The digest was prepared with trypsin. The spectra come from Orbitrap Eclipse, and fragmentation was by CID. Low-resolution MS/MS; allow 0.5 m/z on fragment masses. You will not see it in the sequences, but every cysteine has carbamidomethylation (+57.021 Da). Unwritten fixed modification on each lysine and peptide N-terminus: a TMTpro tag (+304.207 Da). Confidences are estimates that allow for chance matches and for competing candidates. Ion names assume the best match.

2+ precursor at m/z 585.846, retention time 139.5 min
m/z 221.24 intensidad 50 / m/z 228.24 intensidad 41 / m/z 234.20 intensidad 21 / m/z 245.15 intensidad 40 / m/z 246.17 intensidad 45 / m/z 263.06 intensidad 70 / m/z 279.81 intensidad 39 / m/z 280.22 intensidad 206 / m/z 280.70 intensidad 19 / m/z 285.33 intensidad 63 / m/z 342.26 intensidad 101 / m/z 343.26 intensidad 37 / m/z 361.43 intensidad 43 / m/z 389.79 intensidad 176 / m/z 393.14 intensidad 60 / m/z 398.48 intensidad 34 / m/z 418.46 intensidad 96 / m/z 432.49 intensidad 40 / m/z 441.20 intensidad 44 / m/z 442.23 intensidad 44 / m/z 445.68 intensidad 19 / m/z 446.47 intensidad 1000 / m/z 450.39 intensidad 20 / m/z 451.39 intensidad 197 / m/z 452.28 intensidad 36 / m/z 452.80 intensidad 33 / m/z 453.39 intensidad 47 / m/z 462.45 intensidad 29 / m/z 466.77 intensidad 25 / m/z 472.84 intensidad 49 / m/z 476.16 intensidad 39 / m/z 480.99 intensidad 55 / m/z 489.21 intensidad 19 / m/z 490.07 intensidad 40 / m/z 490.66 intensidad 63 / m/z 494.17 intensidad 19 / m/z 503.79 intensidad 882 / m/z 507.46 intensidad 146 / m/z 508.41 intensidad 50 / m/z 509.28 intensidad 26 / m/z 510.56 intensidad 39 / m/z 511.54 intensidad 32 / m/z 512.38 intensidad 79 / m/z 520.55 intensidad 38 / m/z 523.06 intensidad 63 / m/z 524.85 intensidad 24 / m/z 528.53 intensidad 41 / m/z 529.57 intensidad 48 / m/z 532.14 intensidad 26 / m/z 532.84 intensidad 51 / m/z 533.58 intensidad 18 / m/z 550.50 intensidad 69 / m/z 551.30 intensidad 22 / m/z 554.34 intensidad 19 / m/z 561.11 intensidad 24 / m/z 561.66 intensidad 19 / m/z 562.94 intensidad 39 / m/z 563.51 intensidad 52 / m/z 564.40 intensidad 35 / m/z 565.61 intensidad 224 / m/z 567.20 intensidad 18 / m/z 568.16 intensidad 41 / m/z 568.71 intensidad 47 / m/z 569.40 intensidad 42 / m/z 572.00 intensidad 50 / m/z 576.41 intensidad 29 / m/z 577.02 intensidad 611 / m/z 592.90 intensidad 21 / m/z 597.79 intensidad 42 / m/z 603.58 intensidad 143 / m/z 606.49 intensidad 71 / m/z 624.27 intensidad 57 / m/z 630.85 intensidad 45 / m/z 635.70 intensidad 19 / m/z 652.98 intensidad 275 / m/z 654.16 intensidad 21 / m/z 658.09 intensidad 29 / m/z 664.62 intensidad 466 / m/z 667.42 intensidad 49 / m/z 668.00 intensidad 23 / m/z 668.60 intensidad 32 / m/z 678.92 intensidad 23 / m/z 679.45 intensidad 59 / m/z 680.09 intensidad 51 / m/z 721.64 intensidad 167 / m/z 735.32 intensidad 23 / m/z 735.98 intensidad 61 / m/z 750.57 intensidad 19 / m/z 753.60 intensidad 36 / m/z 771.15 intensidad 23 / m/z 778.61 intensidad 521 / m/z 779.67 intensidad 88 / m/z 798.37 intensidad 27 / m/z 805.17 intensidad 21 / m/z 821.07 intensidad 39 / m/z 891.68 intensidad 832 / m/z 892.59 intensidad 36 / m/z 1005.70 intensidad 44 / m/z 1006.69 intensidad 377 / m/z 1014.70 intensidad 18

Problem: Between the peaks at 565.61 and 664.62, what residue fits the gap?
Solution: Delta = 99.01; match: valine (V) (residue mass 99.07).

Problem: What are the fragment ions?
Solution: y(2) = 280.22; y(5) = 507.46; y(6) = 606.49; y(7) = 753.60; b(1) = 418.46; b(2) = 565.61; b(3) = 664.62; b(4) = 721.64; b(5) = 778.61; b(6) = 891.68; b(7) = 1005.70; precursor-18^2 = 577.02; y(5) M+1 = 508.41; b(5) M+1 = 779.67; b(6) M+1 = 892.59

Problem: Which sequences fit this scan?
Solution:
#1 LFVGGLNF (99%)